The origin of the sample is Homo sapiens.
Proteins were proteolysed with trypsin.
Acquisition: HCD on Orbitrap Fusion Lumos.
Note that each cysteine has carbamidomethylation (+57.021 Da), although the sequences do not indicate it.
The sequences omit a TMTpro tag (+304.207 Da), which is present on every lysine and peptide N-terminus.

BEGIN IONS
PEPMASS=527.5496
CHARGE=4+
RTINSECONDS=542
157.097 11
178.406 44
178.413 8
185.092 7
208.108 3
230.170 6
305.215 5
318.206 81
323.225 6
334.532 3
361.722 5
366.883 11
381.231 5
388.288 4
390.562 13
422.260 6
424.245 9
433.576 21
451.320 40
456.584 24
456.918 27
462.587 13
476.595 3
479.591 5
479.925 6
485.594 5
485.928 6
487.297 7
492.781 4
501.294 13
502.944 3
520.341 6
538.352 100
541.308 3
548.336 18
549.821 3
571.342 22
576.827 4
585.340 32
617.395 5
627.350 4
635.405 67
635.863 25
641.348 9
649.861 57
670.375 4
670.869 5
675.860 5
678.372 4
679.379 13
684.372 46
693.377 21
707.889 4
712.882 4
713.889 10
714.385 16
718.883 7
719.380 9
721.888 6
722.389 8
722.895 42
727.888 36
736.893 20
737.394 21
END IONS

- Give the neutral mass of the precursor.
  2106.169 Da. Working: subtract the proton mass 1.00728 from the m/z, then multiply by 4.

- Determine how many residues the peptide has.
  14 residues in total.

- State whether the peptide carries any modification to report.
  No reportable modification.

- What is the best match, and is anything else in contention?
  RRPESAPAESSPSK
Confidence in the match: confident

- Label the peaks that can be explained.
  [(157.097, "SP-CO internal"), (185.092, "SP internal"), (305.215, "tag ion"), (318.206, "y3 2+"), (334.532, "b6 3+"), (361.722, "y4 2+"), (366.883, "b7 3+"), (390.562, "b8 3+"), (422.260, "b4 2+"), (433.576, "b9 3+"), (451.320, "y1"), (462.587, "b10 3+"), (492.781, "b6-NH3 2+"), (501.294, "b6 2+"), (520.341, "y2-H2O"), (538.352, "y2"), (541.308, "b7-NH3 2+"), (549.821, "b7 2+"), (576.827, "b8-NH3 2+"), (585.340, "b8 2+"), (617.395, "y3-H2O"), (635.405, "y3"), (641.348, "b9-NH3 2+"), (649.861, "b9 2+"), (684.372, "b10-H2O 2+"), (693.377, "b10 2+"), (727.888, "b11-H2O 2+"), (736.893, "b11 2+"), (737.394, "b11 2+ iso1")]

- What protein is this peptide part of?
  Son of sevenless homolog 1 (SOS1, Q07889), residues 1157 to 1170.

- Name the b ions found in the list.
  b4, b6, b7, b8, b9, b10 and b11.